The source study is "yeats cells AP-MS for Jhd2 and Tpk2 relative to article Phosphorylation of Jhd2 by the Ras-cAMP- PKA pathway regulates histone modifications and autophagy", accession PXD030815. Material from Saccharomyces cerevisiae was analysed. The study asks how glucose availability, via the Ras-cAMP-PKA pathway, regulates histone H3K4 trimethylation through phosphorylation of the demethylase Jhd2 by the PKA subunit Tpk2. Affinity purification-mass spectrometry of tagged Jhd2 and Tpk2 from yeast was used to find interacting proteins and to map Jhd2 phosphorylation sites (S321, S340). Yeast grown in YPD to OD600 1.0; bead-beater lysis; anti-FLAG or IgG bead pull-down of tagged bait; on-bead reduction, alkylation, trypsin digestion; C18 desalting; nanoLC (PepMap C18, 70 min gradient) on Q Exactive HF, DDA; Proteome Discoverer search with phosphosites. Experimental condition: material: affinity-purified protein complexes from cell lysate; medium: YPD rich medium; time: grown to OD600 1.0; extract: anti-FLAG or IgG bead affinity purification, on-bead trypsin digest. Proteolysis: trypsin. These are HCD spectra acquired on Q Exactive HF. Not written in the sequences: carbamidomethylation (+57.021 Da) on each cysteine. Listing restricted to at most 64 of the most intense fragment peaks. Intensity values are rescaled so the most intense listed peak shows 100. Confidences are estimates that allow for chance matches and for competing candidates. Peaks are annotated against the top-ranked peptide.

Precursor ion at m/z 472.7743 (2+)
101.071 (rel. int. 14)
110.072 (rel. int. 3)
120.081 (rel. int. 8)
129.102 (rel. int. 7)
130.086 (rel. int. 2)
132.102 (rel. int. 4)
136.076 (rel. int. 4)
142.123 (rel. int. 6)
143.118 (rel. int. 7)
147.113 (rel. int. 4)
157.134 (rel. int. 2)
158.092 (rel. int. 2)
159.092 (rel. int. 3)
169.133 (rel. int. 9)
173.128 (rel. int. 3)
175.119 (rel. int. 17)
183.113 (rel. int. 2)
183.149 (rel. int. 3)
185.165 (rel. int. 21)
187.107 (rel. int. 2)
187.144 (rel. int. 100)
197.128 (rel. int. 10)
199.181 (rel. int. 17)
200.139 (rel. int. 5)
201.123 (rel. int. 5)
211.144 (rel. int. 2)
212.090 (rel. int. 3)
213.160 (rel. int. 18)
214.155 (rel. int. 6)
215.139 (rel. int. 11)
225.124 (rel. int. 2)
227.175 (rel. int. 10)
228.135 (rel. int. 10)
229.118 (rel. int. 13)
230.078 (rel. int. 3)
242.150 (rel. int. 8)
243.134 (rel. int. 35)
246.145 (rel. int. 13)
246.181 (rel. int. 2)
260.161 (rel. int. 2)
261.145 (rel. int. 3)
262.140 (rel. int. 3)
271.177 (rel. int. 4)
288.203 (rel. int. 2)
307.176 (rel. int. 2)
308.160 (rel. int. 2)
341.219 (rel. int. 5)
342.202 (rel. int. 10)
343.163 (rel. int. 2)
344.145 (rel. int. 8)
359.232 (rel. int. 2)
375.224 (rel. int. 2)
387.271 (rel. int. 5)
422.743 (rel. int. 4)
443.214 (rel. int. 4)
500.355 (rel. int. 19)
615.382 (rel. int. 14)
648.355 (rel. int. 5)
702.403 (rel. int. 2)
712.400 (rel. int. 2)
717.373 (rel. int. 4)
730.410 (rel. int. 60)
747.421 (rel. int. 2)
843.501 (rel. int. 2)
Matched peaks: 187.144 [a(2)]; 730.410 [y(6)]; 185.165 [internal IV-CO]; 500.355 [y(4)]; 213.160 [internal IV]; 175.119 [y(1)]; 615.382 [y(5)]; 229.118 [internal ID]; 215.139 [b(2)]; 197.128 [b(2)-H2O]; 344.145 [internal IDD]; 201.123 [internal ID-CO]; 387.271 [y(3)]; 271.177 [y(2)-NH3]; 443.214 [internal DDIV]; 843.501 [y(7)]; 288.203 [y(2)]; 158.092 [y(1)-NH3]; 712.400 [y(6)-H2O]
Candidate: TIDDIVLR [near certain]
PTMs: none
Chemical formula: C41H73N11O14
Bond coverage: 7 of 7
Source protein: Multifunctional protein URA2 (URA2, P07259)
Residues: 1757-1764
Protein's organism: Saccharomyces cerevisiae
Cleavage: one end was not made by the enzyme
Order taken from the database: none